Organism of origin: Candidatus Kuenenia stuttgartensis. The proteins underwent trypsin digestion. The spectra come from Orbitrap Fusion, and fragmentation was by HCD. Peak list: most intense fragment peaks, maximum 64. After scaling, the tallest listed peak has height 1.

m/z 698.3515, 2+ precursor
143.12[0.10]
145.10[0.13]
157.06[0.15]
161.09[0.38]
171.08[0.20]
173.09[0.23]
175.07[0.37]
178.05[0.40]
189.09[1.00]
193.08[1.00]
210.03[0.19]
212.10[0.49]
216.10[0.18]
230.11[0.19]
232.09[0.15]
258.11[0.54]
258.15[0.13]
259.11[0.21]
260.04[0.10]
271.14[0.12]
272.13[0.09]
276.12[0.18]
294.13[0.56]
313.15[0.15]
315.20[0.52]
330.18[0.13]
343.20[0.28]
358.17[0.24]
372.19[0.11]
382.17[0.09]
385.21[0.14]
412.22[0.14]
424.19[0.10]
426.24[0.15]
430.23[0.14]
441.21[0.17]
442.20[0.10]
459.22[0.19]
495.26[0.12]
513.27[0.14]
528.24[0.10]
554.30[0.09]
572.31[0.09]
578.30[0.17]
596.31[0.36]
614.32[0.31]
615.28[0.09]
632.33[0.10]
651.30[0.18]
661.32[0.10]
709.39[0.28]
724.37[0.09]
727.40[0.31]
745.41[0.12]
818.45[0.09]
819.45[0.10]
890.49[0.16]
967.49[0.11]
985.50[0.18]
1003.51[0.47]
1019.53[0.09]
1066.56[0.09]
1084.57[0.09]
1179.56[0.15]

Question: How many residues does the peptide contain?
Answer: Length: 15 residues.

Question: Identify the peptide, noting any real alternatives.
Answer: ATGLSTTISNGVTSS
Match confidence: secure, 99%

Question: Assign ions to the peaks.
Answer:
193.08	y2
294.13	y3
651.30	y7
173.09	b2
230.11	b3
343.20	b4
430.23	b5
632.33	b7
745.41	b8
1003.51	b11
175.07	y2-H2O
276.12	y3-H2O
212.10	b3-H2O
412.22	b5-H2O
513.27	b6-H2O
614.32	b7-H2O
727.40	b8-H2O
985.50	b11-H2O
1084.57	b12-H2O
145.10	a2
315.20	a4
161.09	ST-CO internal
171.08	ST-H2O internal
189.09	ST internal
258.15	GLS internal
259.11	SNG internal
271.14	NGV internal
358.17	SNGV internal
372.19	ISNG internal